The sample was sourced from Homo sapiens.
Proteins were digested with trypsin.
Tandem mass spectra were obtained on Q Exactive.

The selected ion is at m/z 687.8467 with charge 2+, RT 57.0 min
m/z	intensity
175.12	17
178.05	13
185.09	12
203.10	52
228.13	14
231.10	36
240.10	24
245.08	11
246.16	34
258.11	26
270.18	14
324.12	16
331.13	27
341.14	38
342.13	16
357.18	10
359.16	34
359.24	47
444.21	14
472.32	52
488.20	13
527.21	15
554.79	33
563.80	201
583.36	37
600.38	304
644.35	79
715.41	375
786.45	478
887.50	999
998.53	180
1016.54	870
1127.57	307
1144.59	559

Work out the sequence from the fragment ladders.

Converting the precursor at m/z 687.8467 (2+) to neutral mass gives 1373.679 Da.

From the C-terminus, the y series, with water plus one proton (19.018) as its origin:
y1 175.12: +156.10 = R
y2 246.16: +71.04 = A
y3 359.24: +113.08 = L/I
y4 472.32: +113.08 = L/I
y5 600.38: +128.06 = Q
y6 715.41: +115.03 = D
y7 786.45: +71.04 = A
y8 887.50: +101.05 = T
y9 1016.54: +129.04 = a mass that would fit E
y10 1144.59: +128.05 = Q
From the last y ion up to MH+: 230.10 = a gap (could be E + T, or M + V, in either order)

For the b series, read from the N-terminus and start from a proton (1.007):
b2 231.10: +230.09 = a gap (could be E + T, or M + V, in either order)
b3 359.16: +128.06 = Q
b4 488.20: +129.04 = a mass that would fit E

Putting the steps together: <230.09>Q<129.04>TADQLLAR. This is not a full sequence. L stands for leucine or isoleucine, which have the same mass.

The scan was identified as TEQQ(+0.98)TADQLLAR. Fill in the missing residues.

230.09 = TE (calculated 230.090)
129.04 = Q(+0.98) (calculated 129.043)
The whole peptide comes to 1373.679 Da, against 1373.679 measured.

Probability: 99%
Peaks accounted for: 175.12 [y1], 203.10 [a2], 231.10 [b2], 240.10 [internal EQ-H2O], 246.16 [y2], 258.11 [internal EQ], 341.14 [b3-H2O], 342.13 [b3-NH3], 357.18 [internal DQL], 359.16 [b3], 359.24 [y3], 472.32 [y4], 488.20 [b4], 563.80 [y10-H2O++], 583.36 [y5-NH3], 600.38 [y5], 715.41 [y6], 786.45 [y7], 887.50 [y8], 998.53 [y9-H2O], 1016.54 [y9], 1127.57 [y10-NH3], 1144.59 [y10]